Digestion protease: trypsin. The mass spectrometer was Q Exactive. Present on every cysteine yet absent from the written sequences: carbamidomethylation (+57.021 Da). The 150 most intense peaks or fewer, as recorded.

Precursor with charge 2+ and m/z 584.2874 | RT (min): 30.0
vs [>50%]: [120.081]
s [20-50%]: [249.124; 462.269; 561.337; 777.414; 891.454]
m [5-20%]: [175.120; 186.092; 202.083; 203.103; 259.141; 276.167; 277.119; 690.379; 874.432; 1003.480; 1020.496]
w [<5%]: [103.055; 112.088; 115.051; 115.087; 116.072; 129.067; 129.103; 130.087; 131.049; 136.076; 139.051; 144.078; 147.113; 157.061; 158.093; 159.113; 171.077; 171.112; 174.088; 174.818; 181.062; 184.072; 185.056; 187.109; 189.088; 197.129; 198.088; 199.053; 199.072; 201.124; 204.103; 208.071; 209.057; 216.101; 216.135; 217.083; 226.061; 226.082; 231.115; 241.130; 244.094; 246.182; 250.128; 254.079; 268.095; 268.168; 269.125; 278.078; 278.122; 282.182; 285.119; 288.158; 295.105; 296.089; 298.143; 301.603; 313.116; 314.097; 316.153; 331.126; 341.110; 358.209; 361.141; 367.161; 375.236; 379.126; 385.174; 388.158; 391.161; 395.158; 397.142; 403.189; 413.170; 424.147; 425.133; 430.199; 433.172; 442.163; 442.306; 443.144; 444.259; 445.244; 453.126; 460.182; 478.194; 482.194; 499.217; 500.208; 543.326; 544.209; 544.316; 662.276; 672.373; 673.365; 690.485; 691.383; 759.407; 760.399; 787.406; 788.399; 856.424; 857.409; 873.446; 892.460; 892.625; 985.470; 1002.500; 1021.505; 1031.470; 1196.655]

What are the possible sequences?
FENSEVSVTR
Chance of being right: 99%
Close rivals: none in contention

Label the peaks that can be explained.
  112.088 imm(R-NH3)
  120.081 imm(F)
  158.093 y_1-NH3
  159.113 internal VS-CO
  174.088 internal NS-CO
  175.120 y_1
  184.072 internal NS-H2O
  187.109 internal VS
  189.088 internal SE-CO
  199.072 internal SE-H2O
  201.124 internal VT
  202.083 internal NS
  217.083 internal SE
  226.082 internal EN-H2O
  244.094 internal EN
  249.124 a_2
  250.128 a_2 13C
  259.141 y_2-NH3
  276.167 y_2
  277.119 b_2
  278.122 b_2 13C
  288.158 internal SVT
  298.143 internal SEV-H2O
  313.116 internal ENS-H2O
  316.153 internal SEV
  331.126 internal ENS
  358.209 y_3-NH3
  375.236 y_3
  391.161 b_3
  444.259 y_4-H2O
  445.244 y_4-NH3
  460.182 b_4-H2O
  462.269 y_4
  478.194 b_4
  543.326 y_5-H2O
  544.316 y_5-NH3
  561.337 y_5
  672.373 y_6-H2O
  690.379 y_6
  691.383 y_6 13C
  759.407 y_7-H2O
  777.414 y_7
  873.446 y_8-H2O
  874.432 y_8-NH3
  891.454 y_8
  892.460 y_8 13C
  1003.480 y_9-NH3
  1020.496 y_9
  1021.505 y_9 13C

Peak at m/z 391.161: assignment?
The m/z 391.161 peak is b_3, meaning the first 3 residues (FEN), charge 1+.

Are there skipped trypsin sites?
None were missed.

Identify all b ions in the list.
b2, b3 and b4.

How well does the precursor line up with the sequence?
Taking 584.2857 as the calculated m/z, the error equals +3.0 ppm.